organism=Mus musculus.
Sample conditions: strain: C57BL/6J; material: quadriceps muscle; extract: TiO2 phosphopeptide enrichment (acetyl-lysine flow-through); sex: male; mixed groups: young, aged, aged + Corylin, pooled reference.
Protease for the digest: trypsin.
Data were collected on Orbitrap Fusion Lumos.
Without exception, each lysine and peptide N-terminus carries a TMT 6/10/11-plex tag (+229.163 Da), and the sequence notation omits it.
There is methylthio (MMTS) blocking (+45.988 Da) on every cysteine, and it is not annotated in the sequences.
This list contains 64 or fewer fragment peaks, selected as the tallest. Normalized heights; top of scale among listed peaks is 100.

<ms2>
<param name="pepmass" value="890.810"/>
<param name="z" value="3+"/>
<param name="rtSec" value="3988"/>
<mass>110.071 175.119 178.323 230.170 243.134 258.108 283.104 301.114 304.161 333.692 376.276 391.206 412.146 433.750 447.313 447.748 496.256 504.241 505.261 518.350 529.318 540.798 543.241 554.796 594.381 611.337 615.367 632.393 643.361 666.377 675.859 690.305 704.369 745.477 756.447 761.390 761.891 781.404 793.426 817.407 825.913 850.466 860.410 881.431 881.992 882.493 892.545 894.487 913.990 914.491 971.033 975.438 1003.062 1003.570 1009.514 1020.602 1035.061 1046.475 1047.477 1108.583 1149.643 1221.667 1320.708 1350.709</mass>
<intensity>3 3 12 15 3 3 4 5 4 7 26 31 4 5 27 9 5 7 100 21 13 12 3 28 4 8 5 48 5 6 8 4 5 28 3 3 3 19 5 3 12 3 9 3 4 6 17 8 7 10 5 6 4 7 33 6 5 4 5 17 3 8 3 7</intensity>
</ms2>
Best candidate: LGEHN[Deamidated]IDVLEGNEQFINAAK (0.99)
Chemical formula: C112[13C]8H190N28[15N]2O38 | Monoisotopic mass: 2669.4066 Da | Bond coverage: 17 of 19 | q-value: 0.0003 | Protein: Trypsin (P00761) | Organism: Sus scrofa | Neutral mass: 2669.408 Da | Residues the ladder does not order: L1-E3
Ions assigned: 376.28: y1 | 447.31: y2 | 518.35: y3 | 632.39: y4 | 745.48: y5 | 892.55: y6 | 1020.60: y7 | 1149.64: y8 | 1320.71: y10 | 529.32: b3 | 666.38: b4 | 333.69: b4^2 | 781.40: b5 | 391.21: b5^2 | 894.49: b6 | 447.75: b6^2 | 1009.51: b7 | 505.26: b7^2 | 1108.58: b8 | 554.80: b8^2 | 1221.67: b9 | 611.34: b9^2 | 1350.71: b10 | 675.86: b10^2 | 704.37: b11^2 | 761.39: b12^2 | 825.91: b13^2 | 615.37: y4-NH3 | 1003.57: y7-NH3 | 496.26: b7-H2O^2 | 881.43: b14-NH3^2 | 243.13: int(LE) | 258.11: int(EQ) | 283.10: int(EGN-H2O) | 301.11: int(EGN) | 110.07: Imm-H | 230.17: tag ion | 761.89: b12^2 iso1